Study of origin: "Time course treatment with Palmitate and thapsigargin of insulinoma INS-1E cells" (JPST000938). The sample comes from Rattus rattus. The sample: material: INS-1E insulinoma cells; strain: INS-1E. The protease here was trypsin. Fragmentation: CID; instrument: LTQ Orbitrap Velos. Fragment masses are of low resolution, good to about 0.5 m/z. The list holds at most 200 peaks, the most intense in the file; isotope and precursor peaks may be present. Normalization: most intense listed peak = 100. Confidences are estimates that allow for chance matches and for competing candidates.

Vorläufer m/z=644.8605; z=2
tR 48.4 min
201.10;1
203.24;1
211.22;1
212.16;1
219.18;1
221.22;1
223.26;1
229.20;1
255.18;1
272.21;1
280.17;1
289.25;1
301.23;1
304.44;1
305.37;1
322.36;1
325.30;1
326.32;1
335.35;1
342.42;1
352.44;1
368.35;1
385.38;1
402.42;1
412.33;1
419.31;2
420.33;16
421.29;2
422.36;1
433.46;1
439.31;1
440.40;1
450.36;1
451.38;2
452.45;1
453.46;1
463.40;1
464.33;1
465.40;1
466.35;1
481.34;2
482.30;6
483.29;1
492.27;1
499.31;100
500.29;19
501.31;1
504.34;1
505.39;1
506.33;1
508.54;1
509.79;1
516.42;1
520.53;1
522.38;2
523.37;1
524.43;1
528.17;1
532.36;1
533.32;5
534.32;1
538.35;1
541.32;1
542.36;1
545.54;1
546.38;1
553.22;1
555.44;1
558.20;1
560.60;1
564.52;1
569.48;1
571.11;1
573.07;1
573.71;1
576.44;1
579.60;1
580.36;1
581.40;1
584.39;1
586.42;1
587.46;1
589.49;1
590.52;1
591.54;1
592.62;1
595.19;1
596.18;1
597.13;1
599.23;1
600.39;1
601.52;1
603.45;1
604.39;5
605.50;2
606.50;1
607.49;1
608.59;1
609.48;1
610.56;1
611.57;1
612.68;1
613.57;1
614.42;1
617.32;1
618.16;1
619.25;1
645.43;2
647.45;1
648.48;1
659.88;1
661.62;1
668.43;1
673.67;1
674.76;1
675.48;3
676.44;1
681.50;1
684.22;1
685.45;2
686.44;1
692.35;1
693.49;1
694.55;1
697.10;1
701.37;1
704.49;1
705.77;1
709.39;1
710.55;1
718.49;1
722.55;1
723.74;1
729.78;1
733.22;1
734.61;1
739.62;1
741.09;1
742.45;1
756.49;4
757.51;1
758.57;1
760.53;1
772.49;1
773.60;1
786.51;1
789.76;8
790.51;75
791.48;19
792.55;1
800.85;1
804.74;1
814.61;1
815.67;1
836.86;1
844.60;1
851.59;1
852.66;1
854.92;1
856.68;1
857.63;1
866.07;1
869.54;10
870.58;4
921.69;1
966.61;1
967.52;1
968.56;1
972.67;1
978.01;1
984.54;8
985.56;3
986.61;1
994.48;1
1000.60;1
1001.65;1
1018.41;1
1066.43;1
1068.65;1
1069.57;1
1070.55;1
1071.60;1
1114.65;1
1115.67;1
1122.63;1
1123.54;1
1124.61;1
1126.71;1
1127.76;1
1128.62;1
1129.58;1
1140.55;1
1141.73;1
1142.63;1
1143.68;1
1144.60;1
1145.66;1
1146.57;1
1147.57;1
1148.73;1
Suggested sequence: [iTRAQ8plex]-DLAADPLNR 99%
Modifications: an iTRAQ 8-plex tag on the N-terminus | Calculated mass: 1287.7090 Da | Precursor error: -2.0 ppm | Matched intensity: 74% | Backbone bonds with an ion: 5 of 8 | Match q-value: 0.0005 | Order not shown by the fragments: P6-R9
Assigned peaks:
420.33,b1+
421.29,b1+ iso1
482.30,y4-NH3+
483.29,y4-NH3+ iso1
499.31,y4+
500.29,y4+ iso1
533.32,b2+
534.32,b2+ iso1
604.39,b3+
605.50,b3+ iso1
675.48,b4+
676.44,b4+ iso1
756.49,y7+
757.51,y7+ iso1
790.51,b5+
791.48,b5+ iso1
869.54,y8+
870.58,y8+ iso1